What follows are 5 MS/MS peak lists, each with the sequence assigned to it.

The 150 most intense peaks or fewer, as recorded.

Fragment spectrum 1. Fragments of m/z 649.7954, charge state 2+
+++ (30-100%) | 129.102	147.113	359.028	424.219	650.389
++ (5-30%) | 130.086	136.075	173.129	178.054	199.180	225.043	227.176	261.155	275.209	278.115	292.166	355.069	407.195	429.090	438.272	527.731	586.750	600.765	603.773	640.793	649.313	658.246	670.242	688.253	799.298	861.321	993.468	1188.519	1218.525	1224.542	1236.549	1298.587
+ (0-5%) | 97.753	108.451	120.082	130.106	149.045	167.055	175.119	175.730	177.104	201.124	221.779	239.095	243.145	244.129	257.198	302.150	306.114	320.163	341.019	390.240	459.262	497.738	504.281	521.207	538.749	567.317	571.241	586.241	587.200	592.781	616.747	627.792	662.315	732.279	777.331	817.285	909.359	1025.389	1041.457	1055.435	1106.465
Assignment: LSGTYDAEYKK with an aluminium ion in place of three protons (+23.958 Da) (unlocalised)
Estimated probability: 0.90
Neutral mass: 1297.576 Da
Fragment matches:
* 147.113 = y(1)
* 275.209 = y(2)
* 438.272 = y(3)
* 567.317 = y(4)
* 777.331 = y(6)
* 1041.457 = y(8)
* 201.124 = b(2)
* 732.279 = b(7)
* 861.321 = b(8)
* 129.102 = y(1)-H2O
* 130.086 = y(1)-NH3
* 257.198 = y(2)-H2O
* 173.129 = a(2)
* 640.793 = precursor-H2O++
* 1298.587 = precursor
* 136.075 = imm Y
* 130.106 = y(1)-H2O M+1

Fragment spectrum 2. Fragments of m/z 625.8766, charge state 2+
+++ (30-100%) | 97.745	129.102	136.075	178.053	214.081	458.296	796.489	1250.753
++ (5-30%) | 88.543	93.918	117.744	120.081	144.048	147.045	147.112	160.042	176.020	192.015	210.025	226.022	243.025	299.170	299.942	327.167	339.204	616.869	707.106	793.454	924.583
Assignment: (fo)-QGIKPLQPTLK
Estimated probability: 0.85
Protein match: Endothelin-converting enzyme/putative endopeptidase (SAMN05444388_108136, A0A1M5RHI3)
Location: 133-143
Species: Flavobacterium johnsoniae
Neutral mass: 1249.739 Da
Fragment matches:
* 147.112 = y(1)
* 458.296 = y(4)
* 796.489 = y(7)
* 924.583 = y(8)
* 214.081 = b(2)
* 327.167 = b(3)
* 793.454 = b(7)
* 129.102 = y(1)-H2O
* 299.170 = a(3)
* 616.869 = precursor-H2O++
* 339.204 = internal PLQ

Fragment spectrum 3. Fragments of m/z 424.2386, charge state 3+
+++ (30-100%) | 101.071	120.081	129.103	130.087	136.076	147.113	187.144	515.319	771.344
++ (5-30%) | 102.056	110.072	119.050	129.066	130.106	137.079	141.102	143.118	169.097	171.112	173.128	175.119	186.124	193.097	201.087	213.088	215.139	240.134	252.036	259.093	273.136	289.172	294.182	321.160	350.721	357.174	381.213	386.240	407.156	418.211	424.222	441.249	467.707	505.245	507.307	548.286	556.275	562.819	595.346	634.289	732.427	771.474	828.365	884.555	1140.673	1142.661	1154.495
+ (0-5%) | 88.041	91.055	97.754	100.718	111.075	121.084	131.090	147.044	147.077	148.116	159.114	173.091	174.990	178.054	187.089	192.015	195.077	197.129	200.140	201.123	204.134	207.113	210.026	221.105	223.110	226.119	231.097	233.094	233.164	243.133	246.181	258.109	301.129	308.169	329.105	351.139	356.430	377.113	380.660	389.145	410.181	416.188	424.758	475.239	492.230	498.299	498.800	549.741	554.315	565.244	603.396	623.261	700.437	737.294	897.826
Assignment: GAEELAK(cam)PATVK
Estimated probability: 0.90
Protein match: Tetratricopeptide repeat-containing protein (SAMN05444388_1117, A0A1M5T6F1)
Location: 499-510
Species: Flavobacterium johnsoniae
Neutral mass: 1269.694 Da
Fragment matches:
* 147.113 = y(1)
* 246.181 = y(2)
* 515.319 = y(5)
* 700.437 = y(6)
* 350.721 = y(6)++
* 771.474 = y(7)
* 386.240 = y(7)++
* 884.555 = y(8)
* 507.307 = y(9)++
* 129.066 = b(2)
* 258.109 = b(3)
* 129.103 = y(1)-H2O
* 130.087 = y(1)-NH3
* 201.123 = y(4)-NH3++
* 562.819 = y(10)-H2O++
* 101.071 = a(2)
* 102.056 = imm E
* 130.106 = y(1)-H2O M+1
* 131.090 = y(1)-NH3 M+1
* 148.116 = y(1) M+1

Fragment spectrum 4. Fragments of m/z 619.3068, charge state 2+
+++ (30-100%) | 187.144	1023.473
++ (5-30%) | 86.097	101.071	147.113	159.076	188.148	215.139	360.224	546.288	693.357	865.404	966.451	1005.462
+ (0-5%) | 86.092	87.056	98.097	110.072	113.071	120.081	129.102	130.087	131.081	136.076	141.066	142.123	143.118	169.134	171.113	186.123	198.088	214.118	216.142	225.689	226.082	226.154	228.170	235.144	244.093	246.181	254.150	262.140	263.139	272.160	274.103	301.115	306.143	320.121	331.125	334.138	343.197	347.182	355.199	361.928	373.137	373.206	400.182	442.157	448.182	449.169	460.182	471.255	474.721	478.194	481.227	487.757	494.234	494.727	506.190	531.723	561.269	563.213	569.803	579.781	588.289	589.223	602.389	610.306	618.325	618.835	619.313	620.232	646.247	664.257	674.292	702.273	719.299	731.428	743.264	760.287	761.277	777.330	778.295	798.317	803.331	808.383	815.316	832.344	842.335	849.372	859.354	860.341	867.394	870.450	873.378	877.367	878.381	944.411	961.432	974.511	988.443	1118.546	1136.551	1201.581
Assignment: TLGTGDFE(cam)NVK
Estimated probability: 0.90
Protein match: T9SS sorting signal type C domain-containing protein (SAMN05444388_1341, A0A1M5WDX0)
Location: 376-386
Species: Flavobacterium johnsoniae
Neutral mass: 1236.599 Da
Fragment matches:
* 147.113 = y(1)
* 246.181 = y(2)
* 360.224 = y(3)
* 546.288 = y(4)
* 693.357 = y(5)
* 347.182 = y(5)++
* 808.383 = y(6)
* 865.404 = y(7)
* 966.451 = y(8)
* 1023.473 = y(9)
* 1136.551 = y(10)
* 215.139 = b(2)
* 272.160 = b(3)
* 373.206 = b(4)
* 878.381 = b(8)
* 129.102 = y(1)-H2O
* 130.087 = y(1)-NH3
* 228.170 = y(2)-H2O
* 343.197 = y(3)-NH3
* 474.721 = y(8)-H2O++
* 1005.462 = y(9)-H2O
* 1118.546 = y(10)-H2O
* 254.150 = b(3)-H2O
* 355.199 = b(4)-H2O
* 187.144 = a(2)
* 610.306 = precursor-H2O++
* 131.081 = internal GT-CO
* 141.066 = internal GT-H2O
* 143.118 = internal LG-CO
* 159.076 = internal GT
* 171.113 = internal LG
* 186.123 = internal NV-CO
* 214.118 = internal NV
* 274.103 = internal TGD
* 301.115 = internal E(cam)N
* 306.143 = internal FE(cam)-CO
* 320.121 = internal GDF
* 331.125 = internal GTGD
* 334.138 = internal FE(cam)
* 400.182 = internal E(cam)NV
* 448.182 = internal FE(cam)N
* 449.169 = internal DFE(cam)
* 506.190 = internal GDFE(cam)
* 563.213 = internal DFE(cam)N
* 86.097 = imm L/I
* 87.056 = imm N
* 120.081 = imm F
* 188.148 = a(2) M+1
* 216.142 = b(2) M+1

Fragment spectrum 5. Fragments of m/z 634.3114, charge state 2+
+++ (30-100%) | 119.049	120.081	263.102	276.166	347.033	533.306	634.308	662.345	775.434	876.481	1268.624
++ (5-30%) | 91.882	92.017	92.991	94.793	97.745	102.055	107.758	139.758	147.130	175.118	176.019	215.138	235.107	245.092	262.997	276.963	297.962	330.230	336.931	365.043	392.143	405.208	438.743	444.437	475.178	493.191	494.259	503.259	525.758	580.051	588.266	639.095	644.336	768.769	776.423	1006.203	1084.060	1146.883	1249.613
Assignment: (fo)-SFETLEKETR
Estimated probability: 0.85
Neutral mass: 1266.608 Da
Fragment matches:
* 175.118 = y(1)
* 276.166 = y(2)
* 405.208 = y(3)
* 533.306 = y(4)
* 662.345 = y(5)
* 775.434 = y(6)
* 876.481 = y(7)
* 438.743 = y(7)++
* 503.259 = y(8)++
* 263.102 = b(2)
* 392.143 = b(3)
* 493.191 = b(4)
* 644.336 = y(5)-H2O
* 494.259 = y(8)-H2O++
* 245.092 = b(2)-H2O
* 475.178 = b(4)-H2O
* 588.266 = b(5)-H2O
* 235.107 = a(2)
* 634.308 = precursor++
* 215.138 = internal TL
* 102.055 = imm E
* 120.081 = imm F

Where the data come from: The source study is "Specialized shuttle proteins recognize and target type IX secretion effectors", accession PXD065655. Biological source: Flavobacterium johnsoniae. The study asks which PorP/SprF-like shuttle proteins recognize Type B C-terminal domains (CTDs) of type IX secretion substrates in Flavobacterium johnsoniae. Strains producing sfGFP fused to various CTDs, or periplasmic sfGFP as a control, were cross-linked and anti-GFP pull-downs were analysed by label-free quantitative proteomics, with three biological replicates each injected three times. The sample was digested using trypsin. Instrument: Q Exactive Plus. These are deconvoluted peaks, so an ion of higher charge, the precursor included, can appear at its 1+ m/z.